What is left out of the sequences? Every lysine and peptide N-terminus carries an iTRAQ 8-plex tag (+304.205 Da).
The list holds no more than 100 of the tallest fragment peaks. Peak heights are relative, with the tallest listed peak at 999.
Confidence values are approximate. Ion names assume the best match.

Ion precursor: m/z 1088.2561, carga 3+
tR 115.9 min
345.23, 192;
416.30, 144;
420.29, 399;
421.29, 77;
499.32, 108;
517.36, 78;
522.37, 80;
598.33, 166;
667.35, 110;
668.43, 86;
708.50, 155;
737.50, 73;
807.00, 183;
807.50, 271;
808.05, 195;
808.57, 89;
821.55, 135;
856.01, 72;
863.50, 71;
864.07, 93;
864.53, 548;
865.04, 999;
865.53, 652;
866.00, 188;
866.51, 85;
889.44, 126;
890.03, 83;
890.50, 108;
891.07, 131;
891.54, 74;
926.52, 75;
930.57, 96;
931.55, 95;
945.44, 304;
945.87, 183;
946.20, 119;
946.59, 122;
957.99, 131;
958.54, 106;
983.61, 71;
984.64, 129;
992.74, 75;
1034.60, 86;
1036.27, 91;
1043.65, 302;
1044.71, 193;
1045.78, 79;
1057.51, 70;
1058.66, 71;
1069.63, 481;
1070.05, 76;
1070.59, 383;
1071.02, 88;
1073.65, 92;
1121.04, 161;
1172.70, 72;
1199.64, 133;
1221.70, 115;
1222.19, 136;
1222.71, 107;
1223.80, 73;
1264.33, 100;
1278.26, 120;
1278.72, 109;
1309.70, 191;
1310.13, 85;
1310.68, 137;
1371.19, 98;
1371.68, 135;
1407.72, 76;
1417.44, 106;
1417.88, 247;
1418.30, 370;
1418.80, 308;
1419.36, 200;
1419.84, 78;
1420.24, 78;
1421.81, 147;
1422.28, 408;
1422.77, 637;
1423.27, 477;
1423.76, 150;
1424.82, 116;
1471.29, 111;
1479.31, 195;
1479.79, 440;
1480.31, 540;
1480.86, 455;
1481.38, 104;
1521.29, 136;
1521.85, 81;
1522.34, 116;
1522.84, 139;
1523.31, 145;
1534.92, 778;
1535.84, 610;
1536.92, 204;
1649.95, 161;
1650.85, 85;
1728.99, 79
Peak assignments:
522.37,y2
708.50,y4
821.55,y5
1034.60,y7
1199.64,y17²⁺
1422.28,y21²⁺
420.29,b1
737.50,b4
865.53,b5
807.00,b9²⁺
864.53,b10²⁺
1221.70,b17²⁺
1278.26,b18²⁺
1371.68,b20²⁺
1480.86,b8-NH3
421.29,b1 isotope
First choice: N[+0.9840]GFIQSLKDDPSQ[+0.9840]STNVLGEAK
Conf.: low
Other contenders: N[+0.9840]GFIQSLKDDPSQSTN[+0.9840]VLGEAK (very low)
Same sequence; the site is what is uncertain.
Measured neutral mass: 3261.746 Da

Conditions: The sample comes from Mus musculus. Experimental condition: strain: Ht22; material: cells; extract: PI3K p85 immunoprecipitate; mixed channels: astrocyte conditioned media x3, cell-free media x3, blocking-peptide negative control. Proteins were proteolysed with trypsin. Instrument: Orbitrap Fusion; fragmentation: CID. Fragment m/z values are accurate only to about 0.5.